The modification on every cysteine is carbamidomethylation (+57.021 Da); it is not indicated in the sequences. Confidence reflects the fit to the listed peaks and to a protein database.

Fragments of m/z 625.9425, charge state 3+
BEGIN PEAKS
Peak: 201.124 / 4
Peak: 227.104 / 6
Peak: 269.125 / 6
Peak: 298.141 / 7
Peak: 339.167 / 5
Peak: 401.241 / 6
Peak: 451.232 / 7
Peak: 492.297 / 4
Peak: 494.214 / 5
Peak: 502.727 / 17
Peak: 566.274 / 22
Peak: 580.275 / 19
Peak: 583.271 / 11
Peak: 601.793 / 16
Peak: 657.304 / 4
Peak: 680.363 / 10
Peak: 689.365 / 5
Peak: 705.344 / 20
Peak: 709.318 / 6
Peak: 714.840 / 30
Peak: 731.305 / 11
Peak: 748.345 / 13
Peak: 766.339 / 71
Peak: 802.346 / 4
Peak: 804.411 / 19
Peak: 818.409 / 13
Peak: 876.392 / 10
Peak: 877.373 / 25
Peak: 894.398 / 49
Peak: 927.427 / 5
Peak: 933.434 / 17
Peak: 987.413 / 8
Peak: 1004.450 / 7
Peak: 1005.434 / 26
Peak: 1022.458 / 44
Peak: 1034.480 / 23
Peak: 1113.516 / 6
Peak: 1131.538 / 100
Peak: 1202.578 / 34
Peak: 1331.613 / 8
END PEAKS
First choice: no confident match
Precursor neutral mass: 1874.806 Da

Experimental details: This one is from Homo sapiens. Sample details: material: synovial tissue biopsy; clinical group: rheumatoid arthritis, myeloid pathotype; treatment: none (treatment-naive); extract: total proteome. For digestion, trypsin was used. Measured on Q Exactive.